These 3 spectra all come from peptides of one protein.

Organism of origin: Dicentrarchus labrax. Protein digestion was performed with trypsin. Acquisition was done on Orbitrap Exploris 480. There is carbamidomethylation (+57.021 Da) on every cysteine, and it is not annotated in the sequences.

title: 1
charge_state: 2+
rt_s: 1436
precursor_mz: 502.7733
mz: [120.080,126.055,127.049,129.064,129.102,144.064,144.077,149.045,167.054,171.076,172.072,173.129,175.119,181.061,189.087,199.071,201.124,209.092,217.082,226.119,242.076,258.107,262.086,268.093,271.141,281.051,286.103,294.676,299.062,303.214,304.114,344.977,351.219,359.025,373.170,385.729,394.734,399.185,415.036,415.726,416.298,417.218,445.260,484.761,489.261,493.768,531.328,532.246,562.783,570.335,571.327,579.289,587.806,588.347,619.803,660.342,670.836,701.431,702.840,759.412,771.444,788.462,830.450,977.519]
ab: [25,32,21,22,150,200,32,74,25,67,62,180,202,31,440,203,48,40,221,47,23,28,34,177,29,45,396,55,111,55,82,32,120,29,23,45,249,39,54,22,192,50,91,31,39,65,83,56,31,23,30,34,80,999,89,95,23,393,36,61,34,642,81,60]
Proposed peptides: {"DTSLGDIKR": "firm, 99%"}
Explained peaks:
- 175.119: y(1)
- 303.214: y(2)
- 416.298: y(3)
- 531.328: y(4)
- 588.347: y(5)
- 294.676: y(5) 2+
- 701.431: y(6)
- 351.219: y(6) 2+
- 788.462: y(7)
- 394.734: y(7) 2+
- 445.260: y(8) 2+
- 217.082: b(2)
- 304.114: b(3)
- 570.335: y(5)-H2O
- 771.444: y(7)-NH3
- 385.729: y(7)-H2O 2+
- 199.071: b(2)-H2O
- 286.103: b(3)-H2O
- 399.185: b(4)-H2O
- 189.087: a(2)
- 493.768: prec-H2O 2+
- 173.129: internal SL-CO
- 201.124: internal SL
- 373.170: internal SLGD

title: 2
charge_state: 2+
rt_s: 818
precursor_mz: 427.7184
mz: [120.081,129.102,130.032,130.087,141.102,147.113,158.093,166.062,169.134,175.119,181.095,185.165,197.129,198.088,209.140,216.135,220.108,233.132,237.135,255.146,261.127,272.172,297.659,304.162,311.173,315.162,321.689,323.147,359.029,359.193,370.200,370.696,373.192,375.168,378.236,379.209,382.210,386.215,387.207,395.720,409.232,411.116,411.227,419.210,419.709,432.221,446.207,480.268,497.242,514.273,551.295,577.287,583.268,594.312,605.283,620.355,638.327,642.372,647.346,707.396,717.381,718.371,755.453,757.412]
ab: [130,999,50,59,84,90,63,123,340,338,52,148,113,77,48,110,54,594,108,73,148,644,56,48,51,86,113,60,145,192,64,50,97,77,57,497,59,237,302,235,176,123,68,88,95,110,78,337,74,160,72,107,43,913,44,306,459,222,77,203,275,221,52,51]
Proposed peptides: {"M[Oxidation]LNAHPR": "firm, 99%"}
Explained peaks:
- 175.119: y(1)
- 272.172: y(2)
- 409.232: y(3)
- 480.268: y(4)
- 594.312: y(5)
- 297.659: y(5) 2+
- 707.396: y(6)
- 261.127: b(2)
- 375.168: b(3)
- 446.207: b(4)
- 583.268: b(5)
- 158.093: y(1)-NH3
- 255.146: y(2)-NH3
- 577.287: y(5)-NH3
- 197.129: b(2)-CH4SO
- 311.173: b(3)-CH4SO
- 382.210: b(4)-CH4SO
- 233.132: a(2)
- 395.720: prec-CH4SO 2+
- 419.210: prec-NH3 2+
- 323.147: internal NAH
- 419.709: prec-NH3 2+ isotope

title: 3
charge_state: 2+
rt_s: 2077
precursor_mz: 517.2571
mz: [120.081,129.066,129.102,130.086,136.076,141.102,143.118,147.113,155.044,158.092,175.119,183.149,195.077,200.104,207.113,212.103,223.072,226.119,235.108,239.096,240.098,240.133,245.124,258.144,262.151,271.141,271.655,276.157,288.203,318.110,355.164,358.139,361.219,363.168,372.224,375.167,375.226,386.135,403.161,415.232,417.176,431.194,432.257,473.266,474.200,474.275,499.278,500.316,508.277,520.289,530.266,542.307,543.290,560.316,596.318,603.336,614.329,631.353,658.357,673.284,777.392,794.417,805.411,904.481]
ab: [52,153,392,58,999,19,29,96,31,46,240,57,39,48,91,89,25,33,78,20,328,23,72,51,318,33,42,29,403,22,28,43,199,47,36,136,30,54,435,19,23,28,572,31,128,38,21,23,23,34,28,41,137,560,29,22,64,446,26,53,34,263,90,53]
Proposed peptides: {"[Gln->pyro-Glu]-QQYAQAVSR": "firm, 99%"}
Explained peaks:
- 175.119: y(1)
- 262.151: y(2)
- 361.219: y(3)
- 432.257: y(4)
- 560.316: y(5)
- 631.353: y(6)
- 794.417: y(7)
- 240.098: b(2)
- 403.161: b(3)
- 474.200: b(4)
- 158.092: y(1)-NH3
- 245.124: y(2)-NH3
- 415.232: y(4)-NH3
- 542.307: y(5)-H2O
- 543.290: y(5)-NH3
- 271.655: y(5)-H2O 2+
- 614.329: y(6)-NH3
- 777.392: y(7)-NH3
- 223.072: b(2)-NH3
- 386.135: b(3)-NH3
- 212.103: a(2)
- 375.167: a(3)
- 200.104: internal AQ
- 207.113: internal YA-CO
- 235.108: internal YA
- 240.133: internal AVS-H2O
- 258.144: internal AVS
- 271.141: internal AQA
- 363.168: internal QYA
- 136.076: immonium Y

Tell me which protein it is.
Inter-alpha-trypsin inhibitor heavy chain 3b, tandem duplicate 1 (LOC127372346, A0A8P4KPX1).

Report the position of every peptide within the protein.
QQYAQAVSR (97-105), DTSLGDIKR (240-248), MLNAHPR (356-362).

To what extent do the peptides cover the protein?
Covered: 25 of 919 residues = 3%.